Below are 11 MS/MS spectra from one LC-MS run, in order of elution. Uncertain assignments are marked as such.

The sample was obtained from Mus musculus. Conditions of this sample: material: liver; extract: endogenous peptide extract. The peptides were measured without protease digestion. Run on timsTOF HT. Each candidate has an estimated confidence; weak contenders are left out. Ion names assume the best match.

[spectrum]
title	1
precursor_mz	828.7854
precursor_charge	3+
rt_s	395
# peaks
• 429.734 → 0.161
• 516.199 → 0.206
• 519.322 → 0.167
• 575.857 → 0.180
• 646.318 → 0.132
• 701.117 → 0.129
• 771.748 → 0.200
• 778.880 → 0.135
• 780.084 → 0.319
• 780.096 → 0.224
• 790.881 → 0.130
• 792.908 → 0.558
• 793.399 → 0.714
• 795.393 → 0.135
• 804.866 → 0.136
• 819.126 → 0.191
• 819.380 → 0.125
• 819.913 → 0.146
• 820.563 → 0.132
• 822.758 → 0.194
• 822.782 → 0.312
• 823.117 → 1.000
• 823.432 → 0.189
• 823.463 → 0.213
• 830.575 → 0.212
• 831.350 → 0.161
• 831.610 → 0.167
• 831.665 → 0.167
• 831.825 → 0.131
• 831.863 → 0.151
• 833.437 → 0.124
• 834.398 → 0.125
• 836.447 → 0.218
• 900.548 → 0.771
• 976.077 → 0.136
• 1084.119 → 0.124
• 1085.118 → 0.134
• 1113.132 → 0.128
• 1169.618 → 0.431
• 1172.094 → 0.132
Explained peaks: 900.548 is y8+, 519.322 is y9++ +H, 575.857 is y10++ +L, 976.077 is y17++, 1084.119 is y19++ +SE, 792.908 is b14++, 1169.618 is b21++, 516.199 is b5-H2O+, 822.782 is precursor-H2O+++, 823.117 is precursor-NH3+++
Peptide candidates:
  STESEKSAKEKELHPKTQSVLK (prob. 0.60)
  anything else (prob. 0.40)

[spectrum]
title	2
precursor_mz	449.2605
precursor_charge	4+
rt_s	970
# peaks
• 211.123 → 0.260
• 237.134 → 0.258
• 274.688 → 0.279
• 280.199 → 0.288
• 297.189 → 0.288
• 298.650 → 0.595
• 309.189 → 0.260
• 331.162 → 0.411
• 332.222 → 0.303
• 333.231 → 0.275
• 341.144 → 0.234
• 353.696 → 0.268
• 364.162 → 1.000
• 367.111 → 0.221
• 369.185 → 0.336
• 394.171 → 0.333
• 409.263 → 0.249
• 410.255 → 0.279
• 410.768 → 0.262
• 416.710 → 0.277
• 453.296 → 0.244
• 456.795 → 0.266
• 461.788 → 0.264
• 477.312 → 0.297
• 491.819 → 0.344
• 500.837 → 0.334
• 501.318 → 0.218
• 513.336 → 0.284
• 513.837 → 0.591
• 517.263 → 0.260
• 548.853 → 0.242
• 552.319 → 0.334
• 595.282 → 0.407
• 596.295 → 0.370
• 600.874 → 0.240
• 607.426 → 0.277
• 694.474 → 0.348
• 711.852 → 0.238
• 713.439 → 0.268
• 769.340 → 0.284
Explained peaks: 369.185 is y3+ +HVN, 595.282 is y5+ +PE, 769.340 is y7+ +SS, 453.296 is b4+, 694.474 is b6+ +IK, 456.795 is b8++ +AF, 513.336 is b9++ +L, 211.123 is b2-NH3+, 274.688 is b5-H2O++, 364.162 is int PEH
Peptide candidates:
  ARPKIKAFLSSPEHVN (prob. 0.90)
Explained intensity: 29%; Backbone bonds with an ion: 6 of 15

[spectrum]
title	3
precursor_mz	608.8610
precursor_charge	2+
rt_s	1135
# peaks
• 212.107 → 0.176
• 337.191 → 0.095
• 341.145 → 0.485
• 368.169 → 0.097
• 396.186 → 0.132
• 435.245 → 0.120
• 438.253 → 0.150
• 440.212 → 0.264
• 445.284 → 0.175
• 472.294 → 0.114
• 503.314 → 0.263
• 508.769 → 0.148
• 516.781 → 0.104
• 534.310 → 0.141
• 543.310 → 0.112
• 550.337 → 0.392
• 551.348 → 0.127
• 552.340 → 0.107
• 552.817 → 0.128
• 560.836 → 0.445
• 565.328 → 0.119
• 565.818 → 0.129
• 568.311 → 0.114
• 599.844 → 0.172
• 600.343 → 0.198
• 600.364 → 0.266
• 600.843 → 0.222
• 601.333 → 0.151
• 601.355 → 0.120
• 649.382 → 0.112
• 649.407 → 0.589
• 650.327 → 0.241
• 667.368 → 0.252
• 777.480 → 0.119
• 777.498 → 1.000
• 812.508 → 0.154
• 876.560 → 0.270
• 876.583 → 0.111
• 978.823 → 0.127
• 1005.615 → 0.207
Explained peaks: 550.337 is y4+, 649.407 is y5+ +V, 777.498 is y6+ +K, 876.560 is y7+ +V, 1005.615 is y8+ +E, 503.314 is y8++, 212.107 is b2+ +PN, 341.145 is b3+ +E, 440.212 is b4+ +V, 568.311 is b5+ +K, 667.368 is b6+ +V, 599.844 is precursor-H2O++, 600.343 is precursor-NH3++, 600.843 is precursor-NH3++ 13C
Peptide candidates:
  PNEVKVVYLR (prob. 0.99)
Explained intensity: 55%; Backbone bonds with an ion: 5 of 9

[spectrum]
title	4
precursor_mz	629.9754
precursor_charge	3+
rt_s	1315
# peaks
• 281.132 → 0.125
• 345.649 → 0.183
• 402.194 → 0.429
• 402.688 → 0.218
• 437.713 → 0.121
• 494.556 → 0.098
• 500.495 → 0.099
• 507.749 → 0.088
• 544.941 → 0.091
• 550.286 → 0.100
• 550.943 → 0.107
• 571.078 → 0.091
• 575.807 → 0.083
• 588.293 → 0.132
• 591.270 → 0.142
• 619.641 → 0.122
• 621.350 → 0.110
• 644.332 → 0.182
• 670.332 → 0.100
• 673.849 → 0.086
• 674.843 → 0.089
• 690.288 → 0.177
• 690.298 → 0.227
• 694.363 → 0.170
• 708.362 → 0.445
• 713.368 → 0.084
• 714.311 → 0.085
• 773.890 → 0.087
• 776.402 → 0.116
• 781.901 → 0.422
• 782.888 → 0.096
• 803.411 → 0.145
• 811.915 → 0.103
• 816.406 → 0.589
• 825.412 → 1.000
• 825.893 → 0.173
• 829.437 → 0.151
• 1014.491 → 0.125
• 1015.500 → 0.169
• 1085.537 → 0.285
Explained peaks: 1014.491 is y10+, 507.749 is y10++, 1085.537 is y11+ +A, 281.132 is b5++, 690.298 is b6+ +E, 345.649 is b6++, 402.194 is b7++ +L, 437.713 is b8++ +A, 644.332 is b12++, 708.362 is b14++ +GA, 781.901 is b15++ +F, 825.412 is b16++ +S, 816.406 is b16-H2O++
Peptide candidates:
  HHSAQELAGSRIGAFSYG (prob. 0.90)
Explained intensity: 57%; Backbone bonds with an ion: 8 of 17

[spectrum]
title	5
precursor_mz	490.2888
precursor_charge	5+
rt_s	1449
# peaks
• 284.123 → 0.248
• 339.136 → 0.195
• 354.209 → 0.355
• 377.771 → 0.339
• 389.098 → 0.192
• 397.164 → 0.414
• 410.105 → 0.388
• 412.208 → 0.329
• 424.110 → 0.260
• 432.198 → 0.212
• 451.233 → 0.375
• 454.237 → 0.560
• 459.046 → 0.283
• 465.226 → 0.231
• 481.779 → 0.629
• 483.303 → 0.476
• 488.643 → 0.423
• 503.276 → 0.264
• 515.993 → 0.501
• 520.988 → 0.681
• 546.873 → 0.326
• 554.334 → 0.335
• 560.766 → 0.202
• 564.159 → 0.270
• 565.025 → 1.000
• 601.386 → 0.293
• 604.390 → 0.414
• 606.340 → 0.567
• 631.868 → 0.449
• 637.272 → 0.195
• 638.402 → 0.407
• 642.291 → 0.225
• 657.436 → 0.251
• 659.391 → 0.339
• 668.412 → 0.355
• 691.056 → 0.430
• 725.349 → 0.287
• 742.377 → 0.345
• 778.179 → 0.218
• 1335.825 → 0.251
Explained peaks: 377.771 is y6++, 546.873 is y9++ +LPQ, 604.390 is y10++ +D, 1335.825 is y11+ +Q, 668.412 is y11++, 488.643 is y12+++ +K, 520.988 is y13+++ +P, 659.391 is y11-H2O++
Peptide candidates:
  SSVSNEALVPKQDLPQIKRPLK (prob. 0.90)
Explained intensity: 22%; Backbone bonds with an ion: 6 of 21

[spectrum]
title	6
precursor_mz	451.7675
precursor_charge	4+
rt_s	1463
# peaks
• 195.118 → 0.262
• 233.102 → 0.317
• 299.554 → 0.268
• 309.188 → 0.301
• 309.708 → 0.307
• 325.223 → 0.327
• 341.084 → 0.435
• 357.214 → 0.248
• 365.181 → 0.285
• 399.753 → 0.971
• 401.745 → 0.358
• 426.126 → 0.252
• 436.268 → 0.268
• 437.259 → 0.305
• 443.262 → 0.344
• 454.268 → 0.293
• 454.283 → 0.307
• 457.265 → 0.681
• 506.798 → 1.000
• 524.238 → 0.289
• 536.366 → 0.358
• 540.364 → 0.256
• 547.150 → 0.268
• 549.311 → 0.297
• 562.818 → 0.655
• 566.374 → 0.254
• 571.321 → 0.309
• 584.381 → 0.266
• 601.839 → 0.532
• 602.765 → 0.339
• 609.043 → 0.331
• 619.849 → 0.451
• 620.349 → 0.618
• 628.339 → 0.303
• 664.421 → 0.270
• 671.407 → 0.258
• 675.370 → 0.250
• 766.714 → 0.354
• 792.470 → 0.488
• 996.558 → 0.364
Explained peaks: 399.753 is y7++, 457.265 is y8++ +D, 506.798 is y9++ +V, 571.321 is y10++ +E, 619.849 is y11++ +P, 325.223 is b3+ +PKV, 566.374 is b5+ +IQ, 792.470 is b7+ +PE, 562.818 is y10-NH3++, 675.370 is y12-NH3++, 437.259 is b8-H2O++, 620.349 is y11++ 13C
Peptide candidates:
  PKVIQPEVDTPLGRVR (prob. 0.90)
Explained intensity: 42%; Backbone bonds with an ion: 6 of 15

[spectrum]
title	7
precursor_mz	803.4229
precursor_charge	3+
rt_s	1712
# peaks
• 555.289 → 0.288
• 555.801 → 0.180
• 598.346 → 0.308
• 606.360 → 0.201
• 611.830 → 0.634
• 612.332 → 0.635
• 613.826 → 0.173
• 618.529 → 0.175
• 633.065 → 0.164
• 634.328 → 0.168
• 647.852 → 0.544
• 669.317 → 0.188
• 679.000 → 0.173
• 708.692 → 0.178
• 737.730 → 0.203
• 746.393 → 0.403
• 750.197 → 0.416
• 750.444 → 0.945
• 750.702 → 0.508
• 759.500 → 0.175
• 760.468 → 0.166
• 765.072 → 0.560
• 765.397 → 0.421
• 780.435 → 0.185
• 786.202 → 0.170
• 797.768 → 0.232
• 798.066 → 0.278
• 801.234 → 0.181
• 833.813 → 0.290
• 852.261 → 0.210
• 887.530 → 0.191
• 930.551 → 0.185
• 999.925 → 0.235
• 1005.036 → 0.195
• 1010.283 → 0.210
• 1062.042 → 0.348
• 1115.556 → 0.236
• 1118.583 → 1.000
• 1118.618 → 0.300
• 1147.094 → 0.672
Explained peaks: 1115.556 is y10+, 555.289 is b10++, 611.830 is b11++ +L, 1062.042 is b19++, 1118.583 is b20++ +L, 1147.094 is b21++ +G, 612.332 is b11++ 13C
Peptide candidates:
  NKPREDGAQLLASQEKELDLGP (prob. 0.90)
Explained intensity: 30%; Backbone bonds with an ion: 6 of 21

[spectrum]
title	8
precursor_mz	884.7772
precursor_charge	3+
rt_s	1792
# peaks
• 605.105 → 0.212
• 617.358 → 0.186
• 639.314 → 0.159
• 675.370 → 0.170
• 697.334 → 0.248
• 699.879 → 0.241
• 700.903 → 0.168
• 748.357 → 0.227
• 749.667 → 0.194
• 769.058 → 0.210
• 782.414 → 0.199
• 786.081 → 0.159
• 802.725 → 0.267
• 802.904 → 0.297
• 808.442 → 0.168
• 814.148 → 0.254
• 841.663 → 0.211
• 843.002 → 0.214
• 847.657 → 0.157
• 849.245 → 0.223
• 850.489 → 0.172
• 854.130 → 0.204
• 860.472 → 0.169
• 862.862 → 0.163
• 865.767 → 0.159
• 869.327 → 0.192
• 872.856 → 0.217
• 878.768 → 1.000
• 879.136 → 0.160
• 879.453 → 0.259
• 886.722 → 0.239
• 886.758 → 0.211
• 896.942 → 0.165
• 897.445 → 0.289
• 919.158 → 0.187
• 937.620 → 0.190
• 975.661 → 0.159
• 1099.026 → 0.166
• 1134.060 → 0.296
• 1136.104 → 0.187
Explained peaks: 697.334 is y11++, 1134.060 is y19++, 748.357 is b6+, 878.768 is precursor-H2O+++
Peptide candidates:
  EKQAQYLGMPINGPFKPDHYRY (prob. 0.60)
  anything else (prob. 0.40)

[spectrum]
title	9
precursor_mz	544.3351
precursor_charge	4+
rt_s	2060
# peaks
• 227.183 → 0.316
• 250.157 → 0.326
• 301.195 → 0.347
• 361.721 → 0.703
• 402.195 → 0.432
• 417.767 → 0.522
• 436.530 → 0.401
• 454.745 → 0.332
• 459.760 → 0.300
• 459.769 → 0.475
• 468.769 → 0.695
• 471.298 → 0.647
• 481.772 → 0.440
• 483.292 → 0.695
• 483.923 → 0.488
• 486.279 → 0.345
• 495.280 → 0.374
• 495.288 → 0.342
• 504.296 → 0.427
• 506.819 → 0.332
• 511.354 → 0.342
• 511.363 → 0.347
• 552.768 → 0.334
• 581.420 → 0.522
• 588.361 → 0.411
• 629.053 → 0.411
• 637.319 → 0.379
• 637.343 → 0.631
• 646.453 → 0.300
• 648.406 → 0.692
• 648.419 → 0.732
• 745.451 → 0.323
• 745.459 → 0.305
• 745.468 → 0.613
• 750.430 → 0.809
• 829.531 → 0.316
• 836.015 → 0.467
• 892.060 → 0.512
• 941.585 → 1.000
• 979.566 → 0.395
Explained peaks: 648.406 is y5+, 745.468 is y6+ +P, 941.585 is y8+ +PV, 471.298 is y8++, 506.819 is y9++ +A, 648.419 is b6+, 892.060 is b18++
Peptide candidates:
  LIPAPRGTGIVSAPVPKKLLM(ox) (prob. 0.90)
Explained intensity: 24%; Backbone bonds with an ion: 6 of 20

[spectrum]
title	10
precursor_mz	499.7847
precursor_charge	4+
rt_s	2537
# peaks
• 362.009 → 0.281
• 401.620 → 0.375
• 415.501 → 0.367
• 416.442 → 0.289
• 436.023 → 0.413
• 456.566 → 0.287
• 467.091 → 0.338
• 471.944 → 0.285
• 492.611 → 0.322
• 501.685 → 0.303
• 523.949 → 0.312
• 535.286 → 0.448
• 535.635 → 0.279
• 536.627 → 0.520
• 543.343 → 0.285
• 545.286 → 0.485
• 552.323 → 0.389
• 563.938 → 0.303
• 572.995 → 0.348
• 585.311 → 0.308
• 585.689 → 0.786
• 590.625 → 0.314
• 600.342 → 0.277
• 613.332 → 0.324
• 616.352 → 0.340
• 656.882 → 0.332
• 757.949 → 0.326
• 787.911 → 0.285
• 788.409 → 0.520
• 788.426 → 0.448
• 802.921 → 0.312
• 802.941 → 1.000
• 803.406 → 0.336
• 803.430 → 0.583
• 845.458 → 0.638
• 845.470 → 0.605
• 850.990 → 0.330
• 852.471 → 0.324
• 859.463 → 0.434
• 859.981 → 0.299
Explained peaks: 859.463 is b7+, 600.342 is b10++ +RIA, 656.882 is b11++ +I, 492.611 is b12+++ +Y, 802.941 is b13++ +E, 535.635 is b13+++, 859.981 is y14-NH3++
Peptide candidates:
  M(ox)LMPKKNRIAIYELLF (prob. 0.45)
  MLM(ox)PKKNRIAIYELLF (prob. 0.45)
These differ only in where the modification sits.

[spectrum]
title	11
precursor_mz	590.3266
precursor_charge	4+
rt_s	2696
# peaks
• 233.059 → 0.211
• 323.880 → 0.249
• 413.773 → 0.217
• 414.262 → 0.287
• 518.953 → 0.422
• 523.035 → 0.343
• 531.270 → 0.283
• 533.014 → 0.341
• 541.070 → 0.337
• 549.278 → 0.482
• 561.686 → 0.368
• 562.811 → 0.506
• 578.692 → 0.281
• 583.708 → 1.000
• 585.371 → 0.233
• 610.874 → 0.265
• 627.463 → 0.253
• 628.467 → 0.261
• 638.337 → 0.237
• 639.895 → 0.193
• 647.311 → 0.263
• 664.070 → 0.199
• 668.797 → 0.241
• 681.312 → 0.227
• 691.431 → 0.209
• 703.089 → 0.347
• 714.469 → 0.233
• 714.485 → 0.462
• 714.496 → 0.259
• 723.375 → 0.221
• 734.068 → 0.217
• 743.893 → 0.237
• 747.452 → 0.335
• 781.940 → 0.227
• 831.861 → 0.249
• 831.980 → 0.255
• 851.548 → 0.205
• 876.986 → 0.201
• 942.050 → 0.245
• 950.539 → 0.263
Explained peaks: 627.463 is y5+, 714.485 is y6+ +S, 851.548 is y7+ +H, 639.895 is y11++, 747.452 is y13++ +NT, 950.539 is y16++ +GYW, 647.311 is b11++, 831.980 is y14-NH3++
Peptide candidates:
  PM(ox)TLGYWNTRGLTHSIRLLL (prob. 0.90)
Explained intensity: 19%; Backbone bonds with an ion: 7 of 19